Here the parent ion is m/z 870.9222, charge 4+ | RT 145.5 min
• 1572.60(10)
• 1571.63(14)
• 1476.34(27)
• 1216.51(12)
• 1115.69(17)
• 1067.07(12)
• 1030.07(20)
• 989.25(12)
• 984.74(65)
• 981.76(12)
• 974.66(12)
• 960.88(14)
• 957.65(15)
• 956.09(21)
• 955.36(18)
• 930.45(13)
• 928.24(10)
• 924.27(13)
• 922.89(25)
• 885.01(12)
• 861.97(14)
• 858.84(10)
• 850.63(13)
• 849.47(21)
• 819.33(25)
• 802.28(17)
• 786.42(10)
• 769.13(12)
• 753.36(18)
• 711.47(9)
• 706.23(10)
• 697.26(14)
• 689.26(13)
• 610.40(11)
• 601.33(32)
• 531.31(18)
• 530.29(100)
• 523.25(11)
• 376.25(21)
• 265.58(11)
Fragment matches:
- 265.58: y3^2
- 376.25: y1
- 530.29: y3
- 531.31: y3+i
- 601.33: y4
- 689.26: b7-17
- 706.23: b7
- 711.47: y11^2
- 769.13: y12^2
- 786.42: b15^2
- 802.28: b8-17
- 819.33: b8
- 955.36: y15^2 or b10-18
- 1115.69: b21^2
- 1216.51: b12
- 1476.34: b27^2
- 1571.63: b15
- 1572.60: b15+i
Best candidate: NSSAQAFLGPENPEEPYLDGINYNC[Carbamidomethyl]VAPGK[TMT6plex]
Confidence: very likely, 90%
Next best: -
Elemental formula: C150[13C]4H231N38[15N]O51S
Calculated mass: 3479.6506 Da
Precursor mass error: +2.6 ppm
Explained intensity: 50%
Bonds covered: 10 of 29
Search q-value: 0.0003
From protein: Structural maintenance of chromosomes protein 1A (SMC1A, Q14683)
Location: 1091-1120
Taxon: Homo sapiens
Order not shown by the fragments: N1-F7, G9-N12, P13-E15, P16-L18, G20-I21, N22-V26, P28-G29

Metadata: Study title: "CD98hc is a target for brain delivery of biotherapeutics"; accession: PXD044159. The sample comes from Homo sapiens. Proteolytic enzyme: trypsin. Data were collected with CID fragmentation on Orbitrap Fusion. Low-resolution MS/MS; allow 0.5 m/z on fragment masses.